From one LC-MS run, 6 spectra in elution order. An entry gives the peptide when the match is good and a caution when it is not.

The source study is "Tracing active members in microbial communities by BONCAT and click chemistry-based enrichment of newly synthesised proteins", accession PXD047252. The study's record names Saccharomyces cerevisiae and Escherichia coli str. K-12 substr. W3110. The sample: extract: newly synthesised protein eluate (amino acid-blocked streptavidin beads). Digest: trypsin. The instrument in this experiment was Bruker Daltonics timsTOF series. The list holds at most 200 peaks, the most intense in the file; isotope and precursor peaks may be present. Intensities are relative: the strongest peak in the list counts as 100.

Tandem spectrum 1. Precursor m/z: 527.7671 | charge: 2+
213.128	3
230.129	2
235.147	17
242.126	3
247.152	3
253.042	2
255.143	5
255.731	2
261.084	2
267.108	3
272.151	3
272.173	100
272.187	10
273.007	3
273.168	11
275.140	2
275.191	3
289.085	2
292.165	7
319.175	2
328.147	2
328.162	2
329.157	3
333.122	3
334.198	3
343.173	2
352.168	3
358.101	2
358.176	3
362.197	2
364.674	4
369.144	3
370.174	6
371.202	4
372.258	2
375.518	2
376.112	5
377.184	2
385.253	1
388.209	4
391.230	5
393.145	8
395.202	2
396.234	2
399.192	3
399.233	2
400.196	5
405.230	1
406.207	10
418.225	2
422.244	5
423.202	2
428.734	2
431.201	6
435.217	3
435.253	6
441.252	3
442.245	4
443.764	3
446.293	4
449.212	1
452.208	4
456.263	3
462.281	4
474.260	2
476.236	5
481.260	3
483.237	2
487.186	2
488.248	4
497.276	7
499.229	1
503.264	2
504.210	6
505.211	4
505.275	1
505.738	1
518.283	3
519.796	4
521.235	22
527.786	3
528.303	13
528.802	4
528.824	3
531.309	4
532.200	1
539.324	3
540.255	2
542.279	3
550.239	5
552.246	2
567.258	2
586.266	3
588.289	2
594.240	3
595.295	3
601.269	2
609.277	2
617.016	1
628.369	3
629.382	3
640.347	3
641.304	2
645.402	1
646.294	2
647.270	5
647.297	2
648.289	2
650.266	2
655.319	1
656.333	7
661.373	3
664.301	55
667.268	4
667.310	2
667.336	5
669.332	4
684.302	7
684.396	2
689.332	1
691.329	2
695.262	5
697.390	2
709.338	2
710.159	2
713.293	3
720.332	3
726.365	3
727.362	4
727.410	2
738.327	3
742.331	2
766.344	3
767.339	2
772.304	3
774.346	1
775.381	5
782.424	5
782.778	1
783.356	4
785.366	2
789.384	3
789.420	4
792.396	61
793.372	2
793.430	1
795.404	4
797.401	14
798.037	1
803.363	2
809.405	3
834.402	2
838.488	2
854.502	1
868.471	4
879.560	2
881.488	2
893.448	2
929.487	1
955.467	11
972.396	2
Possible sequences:
1) VYKNYDPR | fairly high, 95%
Labelled peaks: y2 at 272.173 | y5 at 664.301 | y6 at 792.396 | y7 at 955.467 | b3 at 391.230 | b4 at 505.275 | b6 at 783.356 | y2-NH3 at 255.143 | y3-NH3 at 370.174 | y5-H2O at 646.294 | y5-NH3 at 647.270 | y6-NH3 at 775.381 | b4-NH3 at 488.248 | b6-NH3 at 766.344 | a2 at 235.147 | int YK at 292.165 | int YKN at 406.207 | int KNYD at 521.235

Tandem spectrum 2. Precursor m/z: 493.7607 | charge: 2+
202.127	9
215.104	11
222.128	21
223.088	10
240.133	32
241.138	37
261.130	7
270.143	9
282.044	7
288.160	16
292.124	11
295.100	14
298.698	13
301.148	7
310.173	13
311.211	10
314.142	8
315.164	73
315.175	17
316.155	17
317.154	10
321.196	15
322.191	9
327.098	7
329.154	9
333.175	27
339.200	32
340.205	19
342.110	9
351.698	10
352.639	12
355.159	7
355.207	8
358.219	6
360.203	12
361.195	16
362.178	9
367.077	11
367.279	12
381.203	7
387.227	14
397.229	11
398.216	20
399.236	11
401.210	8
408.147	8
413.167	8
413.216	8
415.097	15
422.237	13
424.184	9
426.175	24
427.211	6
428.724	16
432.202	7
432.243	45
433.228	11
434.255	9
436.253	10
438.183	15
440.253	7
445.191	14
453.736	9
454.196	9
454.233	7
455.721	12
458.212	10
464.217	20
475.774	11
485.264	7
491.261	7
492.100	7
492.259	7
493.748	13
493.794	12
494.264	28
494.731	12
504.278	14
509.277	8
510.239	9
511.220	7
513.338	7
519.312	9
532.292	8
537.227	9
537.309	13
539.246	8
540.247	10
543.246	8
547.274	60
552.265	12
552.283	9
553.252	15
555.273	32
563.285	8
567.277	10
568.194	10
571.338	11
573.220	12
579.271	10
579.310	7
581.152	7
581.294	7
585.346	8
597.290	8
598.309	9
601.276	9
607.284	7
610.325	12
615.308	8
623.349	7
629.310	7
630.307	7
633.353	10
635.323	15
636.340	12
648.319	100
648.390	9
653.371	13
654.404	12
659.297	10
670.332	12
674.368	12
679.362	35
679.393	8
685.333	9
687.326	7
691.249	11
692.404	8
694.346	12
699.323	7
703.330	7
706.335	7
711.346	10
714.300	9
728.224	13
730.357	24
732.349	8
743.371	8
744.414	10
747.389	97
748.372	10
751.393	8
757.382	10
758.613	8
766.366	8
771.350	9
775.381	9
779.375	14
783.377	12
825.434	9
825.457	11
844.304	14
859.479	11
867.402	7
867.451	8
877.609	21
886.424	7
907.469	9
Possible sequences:
1) (pyro)-QKVTDVEGK | high, 99%
Labelled peaks: y3 at 333.175 | y4 at 432.243 | y5 at 547.274 | y6 at 648.319 | y7 at 747.389 | b2 at 240.133 | b3 at 339.200 | b4 at 440.253 | b5 at 555.273 | b7 at 783.377 | y3-H2O at 315.164 | y3-NH3 at 316.155 | y7-NH3 at 730.357 | b2-H2O at 222.128 | b3-H2O at 321.196 | b4-H2O at 422.237 | b6-H2O at 636.340 | b7-NH3 at 766.366 | a3 at 311.211 | int TDVE at 445.191

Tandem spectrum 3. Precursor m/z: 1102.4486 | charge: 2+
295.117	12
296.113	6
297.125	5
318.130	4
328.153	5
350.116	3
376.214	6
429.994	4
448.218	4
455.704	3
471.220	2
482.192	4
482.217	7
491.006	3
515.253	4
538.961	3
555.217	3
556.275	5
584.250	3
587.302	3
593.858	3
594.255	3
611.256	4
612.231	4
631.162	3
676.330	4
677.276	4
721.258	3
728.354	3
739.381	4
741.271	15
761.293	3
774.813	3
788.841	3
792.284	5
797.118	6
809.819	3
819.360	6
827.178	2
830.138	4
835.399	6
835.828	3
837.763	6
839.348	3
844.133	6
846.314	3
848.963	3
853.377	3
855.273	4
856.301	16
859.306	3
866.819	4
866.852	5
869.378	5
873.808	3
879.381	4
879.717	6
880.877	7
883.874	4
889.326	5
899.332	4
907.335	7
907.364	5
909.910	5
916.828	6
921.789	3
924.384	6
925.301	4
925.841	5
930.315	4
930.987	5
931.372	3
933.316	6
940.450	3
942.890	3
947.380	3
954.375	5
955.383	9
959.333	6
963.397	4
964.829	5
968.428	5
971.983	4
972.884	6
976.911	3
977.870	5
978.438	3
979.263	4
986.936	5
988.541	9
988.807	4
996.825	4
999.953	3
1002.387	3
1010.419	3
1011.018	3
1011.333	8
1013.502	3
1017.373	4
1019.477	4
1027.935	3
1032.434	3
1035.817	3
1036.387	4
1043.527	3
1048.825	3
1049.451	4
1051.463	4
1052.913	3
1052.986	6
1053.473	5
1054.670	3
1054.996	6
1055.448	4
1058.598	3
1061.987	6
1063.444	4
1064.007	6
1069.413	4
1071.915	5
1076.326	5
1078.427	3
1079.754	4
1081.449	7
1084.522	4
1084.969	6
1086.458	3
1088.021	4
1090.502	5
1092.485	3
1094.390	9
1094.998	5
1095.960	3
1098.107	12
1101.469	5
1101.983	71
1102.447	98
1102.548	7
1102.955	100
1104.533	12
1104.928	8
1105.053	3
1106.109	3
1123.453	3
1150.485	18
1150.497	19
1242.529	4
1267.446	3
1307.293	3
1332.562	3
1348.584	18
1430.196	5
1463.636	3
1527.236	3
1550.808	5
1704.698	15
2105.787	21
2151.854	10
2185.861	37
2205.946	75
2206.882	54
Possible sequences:
1) M(ox)FWMEDPTPAENQEC(cam)FR | low, 50%
2) MFWM(ox)EDPTPAENQEC(cam)FR | very low, 35%
The peaks do not settle the modification site.
Labelled peaks (best match): y3 at 482.217 | y4 at 611.256 | y9 at 1150.497 | y11 at 1348.584 | y12 at 1463.636 | y15^2 at 955.383 | b2 at 295.117 | b4 at 612.231 | b5 at 741.271 | b6 at 856.301 | b5-CH4SO at 677.276 | b8-H2O at 1036.387 | b14-H2O at 1704.698 | parent^2 at 1102.447 | parent^2 iso1 at 1102.955

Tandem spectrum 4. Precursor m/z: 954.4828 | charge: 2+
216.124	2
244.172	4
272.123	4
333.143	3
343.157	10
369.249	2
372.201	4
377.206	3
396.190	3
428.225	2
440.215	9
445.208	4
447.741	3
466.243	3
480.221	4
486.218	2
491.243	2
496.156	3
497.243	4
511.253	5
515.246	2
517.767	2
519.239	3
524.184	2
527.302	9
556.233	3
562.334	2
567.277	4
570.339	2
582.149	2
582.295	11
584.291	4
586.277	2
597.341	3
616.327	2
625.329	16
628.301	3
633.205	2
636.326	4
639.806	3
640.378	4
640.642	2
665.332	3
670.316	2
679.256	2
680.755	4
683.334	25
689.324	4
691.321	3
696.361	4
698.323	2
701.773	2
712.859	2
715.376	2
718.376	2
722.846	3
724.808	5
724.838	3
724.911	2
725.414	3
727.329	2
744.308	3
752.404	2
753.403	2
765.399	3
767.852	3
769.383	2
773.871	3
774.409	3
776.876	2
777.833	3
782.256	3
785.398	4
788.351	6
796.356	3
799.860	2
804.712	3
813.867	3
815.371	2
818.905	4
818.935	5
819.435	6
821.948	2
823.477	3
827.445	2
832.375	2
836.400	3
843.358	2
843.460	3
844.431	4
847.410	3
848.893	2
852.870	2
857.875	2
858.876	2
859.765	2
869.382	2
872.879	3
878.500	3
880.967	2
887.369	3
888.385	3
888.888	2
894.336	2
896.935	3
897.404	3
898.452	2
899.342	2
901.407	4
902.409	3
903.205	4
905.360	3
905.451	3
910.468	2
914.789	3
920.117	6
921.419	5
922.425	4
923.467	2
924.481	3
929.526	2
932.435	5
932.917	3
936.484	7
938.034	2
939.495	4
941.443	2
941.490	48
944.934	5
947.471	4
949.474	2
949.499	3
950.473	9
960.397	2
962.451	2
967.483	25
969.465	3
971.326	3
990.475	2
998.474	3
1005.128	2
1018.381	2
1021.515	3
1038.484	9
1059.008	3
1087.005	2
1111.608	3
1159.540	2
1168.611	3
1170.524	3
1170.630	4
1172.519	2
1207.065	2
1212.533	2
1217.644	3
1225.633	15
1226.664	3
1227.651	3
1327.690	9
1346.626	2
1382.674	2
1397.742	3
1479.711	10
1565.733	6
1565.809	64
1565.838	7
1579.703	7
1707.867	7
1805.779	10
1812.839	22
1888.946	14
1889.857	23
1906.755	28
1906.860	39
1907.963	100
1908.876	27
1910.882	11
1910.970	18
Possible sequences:
1) AEAAPAATGGGIPGM(ox)LPWPK | high, 99%
Labelled peaks: y4 at 527.302 | y5 at 640.378 | y7 at 844.431 | y8 at 941.490 | y10 at 1111.608 | y11 at 1168.611 | y12 at 1225.633 | y14 at 1397.742 | y16 at 1565.809 | y17^2 at 818.935 | y18 at 1707.867 | b3 at 272.123 | b4 at 343.157 | b5 at 440.215 | b6 at 511.253 | b7 at 582.295 | b8 at 683.334 | b12 at 967.483 | y8-NH3 at 924.481 | y16-H2O^2 at 774.409 | y19-NH3^2 at 910.468 | b8-H2O at 665.332 | b11-H2O at 836.400 | b12-H2O at 949.474 | parent at 1907.963 | y17^2 iso1 at 819.435

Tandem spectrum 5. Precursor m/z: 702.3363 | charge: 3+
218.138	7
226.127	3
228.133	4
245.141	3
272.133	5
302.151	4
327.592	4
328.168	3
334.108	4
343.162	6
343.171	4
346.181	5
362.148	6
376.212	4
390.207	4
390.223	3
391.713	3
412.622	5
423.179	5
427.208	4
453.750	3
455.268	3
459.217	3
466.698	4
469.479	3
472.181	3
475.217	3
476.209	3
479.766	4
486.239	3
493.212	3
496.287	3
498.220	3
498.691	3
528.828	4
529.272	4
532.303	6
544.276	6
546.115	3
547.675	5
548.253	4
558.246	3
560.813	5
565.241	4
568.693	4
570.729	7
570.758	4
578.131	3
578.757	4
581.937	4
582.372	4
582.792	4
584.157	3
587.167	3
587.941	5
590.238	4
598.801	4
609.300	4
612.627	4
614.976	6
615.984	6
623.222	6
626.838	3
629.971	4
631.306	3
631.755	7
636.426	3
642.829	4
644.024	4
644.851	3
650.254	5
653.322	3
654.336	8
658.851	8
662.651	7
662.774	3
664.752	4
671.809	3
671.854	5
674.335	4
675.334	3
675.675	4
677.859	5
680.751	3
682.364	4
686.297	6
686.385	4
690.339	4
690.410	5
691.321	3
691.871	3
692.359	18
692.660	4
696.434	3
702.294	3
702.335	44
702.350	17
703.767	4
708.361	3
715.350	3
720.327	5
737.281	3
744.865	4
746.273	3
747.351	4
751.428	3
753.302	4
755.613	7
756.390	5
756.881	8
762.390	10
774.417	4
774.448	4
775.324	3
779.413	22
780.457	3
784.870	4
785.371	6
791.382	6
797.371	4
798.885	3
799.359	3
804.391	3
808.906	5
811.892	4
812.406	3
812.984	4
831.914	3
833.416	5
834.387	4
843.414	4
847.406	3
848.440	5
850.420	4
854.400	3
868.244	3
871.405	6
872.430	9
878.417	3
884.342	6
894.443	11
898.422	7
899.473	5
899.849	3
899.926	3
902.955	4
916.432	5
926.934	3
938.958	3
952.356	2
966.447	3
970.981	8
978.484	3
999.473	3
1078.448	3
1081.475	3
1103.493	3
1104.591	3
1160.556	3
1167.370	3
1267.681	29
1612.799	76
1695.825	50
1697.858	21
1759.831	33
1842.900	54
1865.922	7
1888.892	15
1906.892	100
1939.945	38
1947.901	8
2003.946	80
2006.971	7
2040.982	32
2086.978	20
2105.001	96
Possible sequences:
1) TPFM(ox)TEDFLLDTEFARR | high, 99%
Labelled peaks: y6 at 779.413 | y6^2 at 390.207 | y7 at 894.443 | y9^2 at 560.813 | y10 at 1267.681 | y12^2 at 756.390 | y13 at 1612.799 | y14 at 1759.831 | y15 at 1906.892 | y16 at 2003.946 | b3 at 346.181 | b4 at 493.212 | y4-NH3 at 532.303 | y6-NH3 at 762.390 | y14-CH4SO at 1695.825 | y14-H2O^2 at 871.405 | y15-CH4SO at 1842.900 | y15-H2O at 1888.892 | y16-CH4SO at 1939.945 | b3-H2O at 328.168 | parent^3 at 702.335 | parent at 2105.001 | int PFM(ox)TED at 737.281

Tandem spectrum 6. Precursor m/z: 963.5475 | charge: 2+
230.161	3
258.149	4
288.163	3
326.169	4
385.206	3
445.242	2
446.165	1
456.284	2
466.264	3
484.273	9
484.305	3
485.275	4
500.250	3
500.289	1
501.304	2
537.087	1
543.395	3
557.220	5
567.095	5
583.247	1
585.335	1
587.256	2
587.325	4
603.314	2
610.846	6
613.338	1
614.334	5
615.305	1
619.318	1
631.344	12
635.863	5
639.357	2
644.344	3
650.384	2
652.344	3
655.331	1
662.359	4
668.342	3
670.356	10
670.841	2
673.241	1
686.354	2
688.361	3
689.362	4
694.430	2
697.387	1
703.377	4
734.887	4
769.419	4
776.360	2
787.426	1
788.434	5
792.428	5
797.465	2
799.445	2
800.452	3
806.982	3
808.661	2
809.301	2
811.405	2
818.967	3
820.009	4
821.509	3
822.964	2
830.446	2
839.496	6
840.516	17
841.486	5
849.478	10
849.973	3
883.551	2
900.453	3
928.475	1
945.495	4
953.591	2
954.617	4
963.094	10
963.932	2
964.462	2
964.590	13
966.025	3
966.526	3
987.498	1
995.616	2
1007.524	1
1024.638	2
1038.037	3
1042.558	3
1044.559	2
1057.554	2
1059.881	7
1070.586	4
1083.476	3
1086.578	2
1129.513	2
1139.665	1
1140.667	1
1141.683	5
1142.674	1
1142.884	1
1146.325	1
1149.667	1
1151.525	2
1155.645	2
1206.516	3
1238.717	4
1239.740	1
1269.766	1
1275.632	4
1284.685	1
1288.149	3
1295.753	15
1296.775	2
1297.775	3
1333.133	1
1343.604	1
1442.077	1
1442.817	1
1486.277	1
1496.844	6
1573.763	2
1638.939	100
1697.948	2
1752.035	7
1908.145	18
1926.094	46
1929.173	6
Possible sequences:
1) SSIPVFGVDALPEALALVK | high, 99%
Labelled peaks: y8 at 840.516 | y9 at 953.591 | y10 at 1024.638 | y11 at 1139.665 | y12 at 1238.717 | y13 at 1295.753 | y14 at 1442.817 | y16 at 1638.939 | y17 at 1752.035 | b4 at 385.206 | b5 at 484.273 | b6 at 631.344 | b7 at 688.361 | b8 at 787.426 | b11 at 1086.578 | b5-H2O at 466.264 | b6-H2O at 613.338 | b7-H2O at 670.356 | b8-H2O at 769.419 | parent at 1926.094 | b5 iso1 at 485.275 | y11 iso1 at 1140.667